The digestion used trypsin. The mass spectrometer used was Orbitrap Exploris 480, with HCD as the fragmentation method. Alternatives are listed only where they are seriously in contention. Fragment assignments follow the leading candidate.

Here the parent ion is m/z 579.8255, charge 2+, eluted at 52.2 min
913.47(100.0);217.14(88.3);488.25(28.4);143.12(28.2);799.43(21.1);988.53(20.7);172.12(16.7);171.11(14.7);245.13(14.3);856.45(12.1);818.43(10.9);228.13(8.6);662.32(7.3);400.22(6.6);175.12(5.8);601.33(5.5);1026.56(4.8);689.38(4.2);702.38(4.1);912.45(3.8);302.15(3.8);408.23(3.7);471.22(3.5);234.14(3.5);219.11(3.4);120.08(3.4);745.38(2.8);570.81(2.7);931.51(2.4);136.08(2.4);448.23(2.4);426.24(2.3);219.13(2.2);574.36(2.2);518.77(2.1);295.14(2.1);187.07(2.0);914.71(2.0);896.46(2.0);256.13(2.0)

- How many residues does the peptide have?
  Number of residues: 11.

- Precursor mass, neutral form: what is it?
  1157.636 Da, obtained as 2 × (m/z − 1.00728).

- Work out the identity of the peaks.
  234.14 → y(2)
574.36 → y(5)
689.38 → y(6)
818.43 → y(7)
931.51 → y(8)
988.53 → y(9)
171.11 → b(2)
228.13 → b(3)
143.12 → a(2)

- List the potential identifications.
  #1 AVGLEDQIVSK - 0.99

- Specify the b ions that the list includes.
  b2 and b3.

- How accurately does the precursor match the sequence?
  The calculated m/z equals 579.8219; accordingly, the error equals +6.2 ppm.